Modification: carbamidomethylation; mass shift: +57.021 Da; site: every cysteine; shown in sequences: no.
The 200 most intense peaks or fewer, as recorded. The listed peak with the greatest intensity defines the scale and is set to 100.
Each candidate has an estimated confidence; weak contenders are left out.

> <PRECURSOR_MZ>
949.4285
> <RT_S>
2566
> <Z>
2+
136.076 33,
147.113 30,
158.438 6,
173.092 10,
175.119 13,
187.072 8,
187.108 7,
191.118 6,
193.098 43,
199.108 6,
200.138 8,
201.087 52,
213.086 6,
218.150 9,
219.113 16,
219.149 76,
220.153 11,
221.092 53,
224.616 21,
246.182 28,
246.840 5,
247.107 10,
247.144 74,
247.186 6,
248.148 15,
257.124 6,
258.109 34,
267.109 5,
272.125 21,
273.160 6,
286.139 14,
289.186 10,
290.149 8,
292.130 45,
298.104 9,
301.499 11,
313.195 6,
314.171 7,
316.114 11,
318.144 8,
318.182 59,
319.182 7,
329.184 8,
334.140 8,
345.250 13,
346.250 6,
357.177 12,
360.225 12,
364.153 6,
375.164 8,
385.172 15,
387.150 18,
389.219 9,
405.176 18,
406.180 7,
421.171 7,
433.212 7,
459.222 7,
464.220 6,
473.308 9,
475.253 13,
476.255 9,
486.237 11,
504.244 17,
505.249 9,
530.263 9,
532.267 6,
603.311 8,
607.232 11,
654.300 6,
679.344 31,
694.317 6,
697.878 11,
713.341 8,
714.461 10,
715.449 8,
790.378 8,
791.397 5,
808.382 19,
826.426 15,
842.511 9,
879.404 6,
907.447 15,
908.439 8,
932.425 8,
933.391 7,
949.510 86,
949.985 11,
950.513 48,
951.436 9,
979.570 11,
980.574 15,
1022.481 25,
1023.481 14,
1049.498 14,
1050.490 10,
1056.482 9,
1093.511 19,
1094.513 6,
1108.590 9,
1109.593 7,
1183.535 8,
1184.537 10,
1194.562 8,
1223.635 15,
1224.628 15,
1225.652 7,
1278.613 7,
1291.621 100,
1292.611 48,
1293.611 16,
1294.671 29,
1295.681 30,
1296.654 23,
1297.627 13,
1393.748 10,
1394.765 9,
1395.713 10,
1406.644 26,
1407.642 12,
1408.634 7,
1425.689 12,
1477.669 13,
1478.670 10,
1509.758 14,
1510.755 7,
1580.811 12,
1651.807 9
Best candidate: GYAEADPTADVEGFDAAAK
Conf.: secure
Not ruled out: n/a
Explained intensity: 37%
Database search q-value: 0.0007
Protein match: Homoserine dehydrogenase (OGH68_24980, A0ABY6IKF8)
Protein positions: 188-206
Species: Streptomyces peucetius
Neutral mass: 1896.842 Da
Cleavage: one end was not made by the enzyme
Residues whose order the peaks leave open: G1-Y2, G13-F14
Labelled peaks:
m/z 147.113: y1
m/z 218.150: y2
m/z 289.186: y3
m/z 360.225: y4
m/z 475.253: y5
m/z 679.344: y7
m/z 808.382: y8
m/z 907.447: y9
m/z 1022.481: y10
m/z 1093.511: y11
m/z 1194.562: y12
m/z 1291.621: y13
m/z 1406.644: y14
m/z 1477.669: y15
m/z 221.092: b2
m/z 292.130: b3
m/z 421.171: b4
m/z 607.232: b6
m/z 200.138: y2-H2O
m/z 790.378: y8-H2O
m/z 193.098: a2
m/z 258.109: int(DAA)
m/z 272.125: int(AEA)
m/z 286.139: int(ADV)
m/z 298.104: int(EAD-H2O)
m/z 316.114: int(EAD)
m/z 334.140: int(EGF)
m/z 364.153: int(YAE)
m/z 385.172: int(ADPT)
m/z 387.150: int(AEAD)
m/z 405.176: int(FDAA)
m/z 433.212: int(VEGF)
m/z 136.076: imm Y
m/z 406.180: int(FDAA) isotope
m/z 476.255: y5 isotope
m/z 1023.481: y10 isotope
m/z 1094.513: y11 isotope
m/z 1407.642: y14 isotope
m/z 1408.634: y14 2nd isotope
m/z 1478.670: y15 isotope

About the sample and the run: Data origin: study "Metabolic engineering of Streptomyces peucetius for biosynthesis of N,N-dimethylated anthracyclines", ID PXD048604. Biological source: Streptomyces peucetius subsp. caesius. The protease here was trypsin. Instrument: Q Exactive HF (fragmentation by HCD).